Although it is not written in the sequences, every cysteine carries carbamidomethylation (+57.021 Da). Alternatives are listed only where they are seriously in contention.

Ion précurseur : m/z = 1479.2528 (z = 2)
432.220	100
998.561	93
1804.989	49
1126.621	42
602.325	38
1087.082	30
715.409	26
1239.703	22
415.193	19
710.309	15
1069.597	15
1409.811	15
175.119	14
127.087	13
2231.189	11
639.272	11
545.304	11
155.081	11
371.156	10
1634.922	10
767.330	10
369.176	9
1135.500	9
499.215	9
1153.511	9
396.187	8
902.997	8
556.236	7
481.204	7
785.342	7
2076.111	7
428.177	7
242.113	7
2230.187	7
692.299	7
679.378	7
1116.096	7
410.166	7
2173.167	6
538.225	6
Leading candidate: GPSGEAGTAGPP[+15.9949]GTP[+15.9949]GPQGLLGAP[+15.9949]GILGLP[+15.9949]GSR
Confidence in the match: medium, 70%
Measured neutral mass: 2956.491 Da
Matched peaks: y4 at 432.220; y10 at 998.561; y19 at 1804.989; y12 at 1126.621; y6 at 602.325; y23++ at 1087.082; y7 at 715.409; y13 at 1239.703; y4-NH3 at 415.193; b9-H2O at 710.309; y11 at 1069.597; y15 at 1409.811; y1 at 175.119; a2 at 127.087; y24 iso1 at 2231.189; b8-H2O at 639.272; y5 at 545.304; b2 at 155.081; internal PSGE at 371.156; y17 at 1634.922; b10-H2O at 767.330; internal PP[+15.9949]GT at 369.176; b14-H2O at 1135.500; b6 at 499.215; b14 at 1153.511; internal P[+15.9949]GPQ at 396.187; y19++ at 902.997; b7 at 556.236; b6-H2O at 481.204; b10 at 785.342; y22 at 2076.111; b5 at 428.177; b3 at 242.113; y24 at 2230.187; b5-H2O at 410.166; y23 at 2173.167; b7-H2O at 538.225

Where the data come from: Species: Homo sapiens. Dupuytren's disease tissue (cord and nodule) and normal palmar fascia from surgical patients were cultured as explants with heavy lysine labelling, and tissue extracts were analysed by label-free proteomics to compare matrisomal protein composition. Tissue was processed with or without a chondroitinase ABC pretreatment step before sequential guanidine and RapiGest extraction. Conditions of this sample: material: Dupuytren's nodule explant tissue; clinical group: Dupuytren's disease. For digestion, trypsin was used. Run on Q Exactive.